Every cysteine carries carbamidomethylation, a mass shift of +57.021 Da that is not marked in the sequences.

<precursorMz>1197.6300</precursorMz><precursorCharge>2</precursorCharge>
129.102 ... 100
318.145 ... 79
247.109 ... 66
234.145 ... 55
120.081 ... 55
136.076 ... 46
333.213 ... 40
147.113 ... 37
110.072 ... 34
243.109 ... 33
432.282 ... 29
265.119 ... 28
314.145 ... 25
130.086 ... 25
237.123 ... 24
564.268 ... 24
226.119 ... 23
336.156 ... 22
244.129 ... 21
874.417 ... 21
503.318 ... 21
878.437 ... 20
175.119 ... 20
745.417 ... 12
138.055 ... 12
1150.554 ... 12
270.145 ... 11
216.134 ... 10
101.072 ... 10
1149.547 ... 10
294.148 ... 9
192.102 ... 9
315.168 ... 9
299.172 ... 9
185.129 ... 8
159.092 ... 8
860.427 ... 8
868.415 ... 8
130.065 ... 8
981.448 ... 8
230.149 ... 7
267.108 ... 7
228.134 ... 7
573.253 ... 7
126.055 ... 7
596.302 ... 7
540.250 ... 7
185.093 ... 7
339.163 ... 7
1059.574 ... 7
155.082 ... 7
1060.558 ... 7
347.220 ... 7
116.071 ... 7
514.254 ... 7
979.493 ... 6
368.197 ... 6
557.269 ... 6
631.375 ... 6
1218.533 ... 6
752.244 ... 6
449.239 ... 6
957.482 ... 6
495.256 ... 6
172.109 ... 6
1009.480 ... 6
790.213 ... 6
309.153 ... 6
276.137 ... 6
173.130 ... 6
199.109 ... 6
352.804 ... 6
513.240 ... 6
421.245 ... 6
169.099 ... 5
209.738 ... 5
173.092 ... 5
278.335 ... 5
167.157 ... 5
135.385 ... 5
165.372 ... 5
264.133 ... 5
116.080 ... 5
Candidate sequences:
  YTALDKWTNQLNSLNQAVVSK selected as M+1 (high, 90%)
Intensity explained: 64% | Backbone bonds with an ion: 14 of 20 | From protein: COP9 signalosome complex subunit 2 (COPS2, P61201)
Ions assigned:
129.102 → y1-H2O
318.145 → b3-H2O
247.109 → b2-H2O
234.145 → y2
136.076 → imm. Y
333.213 → y3
147.113 → y1
243.109 → internal-NQ
432.282 → y4
265.119 → b2
314.145 → internal-NQA
130.086 → y1-NH3
237.123 → a2
564.268 → b5
336.156 → b3
244.129 → internal-DK
503.318 → y5
878.437 → b7
745.417 → y7
216.134 → y2-H2O
101.072 → imm. Q
315.168 → internal-LNS
299.172 → internal-QAV
185.129 → internal-AL
159.092 → imm. W
860.427 → b7-H2O
228.134 → internal-LN
1059.574 → y10
155.082 → internal-TA-H2O
979.493 → b8
631.375 → y6
449.239 → b4
421.245 → a4
173.092 → internal-TA

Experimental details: The sample material stems from Homo sapiens. Proteins were cut into peptides with trypsin. Ion dissociation was performed by HCD.